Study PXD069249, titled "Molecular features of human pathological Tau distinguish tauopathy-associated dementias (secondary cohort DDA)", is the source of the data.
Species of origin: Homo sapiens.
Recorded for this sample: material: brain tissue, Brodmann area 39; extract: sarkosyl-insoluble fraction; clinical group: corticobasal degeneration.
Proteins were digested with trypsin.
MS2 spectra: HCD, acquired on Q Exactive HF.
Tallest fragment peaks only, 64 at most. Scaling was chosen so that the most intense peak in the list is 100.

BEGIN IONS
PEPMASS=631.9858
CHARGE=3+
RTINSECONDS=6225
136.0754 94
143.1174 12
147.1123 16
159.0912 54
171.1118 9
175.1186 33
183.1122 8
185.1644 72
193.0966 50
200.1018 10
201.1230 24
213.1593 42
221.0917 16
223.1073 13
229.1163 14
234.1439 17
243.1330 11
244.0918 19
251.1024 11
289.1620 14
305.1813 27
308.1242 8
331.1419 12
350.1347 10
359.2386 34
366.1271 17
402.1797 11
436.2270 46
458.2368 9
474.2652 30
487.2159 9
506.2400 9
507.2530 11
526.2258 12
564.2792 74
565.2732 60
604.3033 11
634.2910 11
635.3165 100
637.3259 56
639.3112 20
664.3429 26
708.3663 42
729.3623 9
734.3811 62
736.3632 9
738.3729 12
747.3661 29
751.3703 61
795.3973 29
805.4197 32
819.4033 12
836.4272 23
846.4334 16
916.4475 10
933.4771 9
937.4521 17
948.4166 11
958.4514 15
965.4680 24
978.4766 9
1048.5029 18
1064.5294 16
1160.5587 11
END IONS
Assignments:
| m/z | ion |
|---|---|
| 147.1123 | y1 |
| 234.1439 | y2 |
| 305.1813 | y3 |
| 436.2270 | y4 |
| 507.2530 | y5 |
| 564.2792 | y6 |
| 635.3165 | y7 |
| 734.3811 | y8 |
| 805.4197 | y9 |
| 933.4771 | y10 |
| 1048.5029 | y11 |
| 213.1593 | b2 |
| 747.3661 | b7 |
| 846.4334 | b8 |
| 1160.5587 | b11 |
| 916.4475 | y10-NH3 |
| 458.2368 | y10-H2O²⁺ |
| 729.3623 | b7-H2O |
| 185.1644 | a2 |
| 200.1018 | AGA internal |
| 331.1419 | AGAM internal |
| 350.1347 | FDS internal |
Candidate: IVFDSANVDQAVAGAMASK 99%
Explained intensity: 40%
Backbone bonds with an ion: 13 of 18
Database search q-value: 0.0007
Organism: Homo sapiens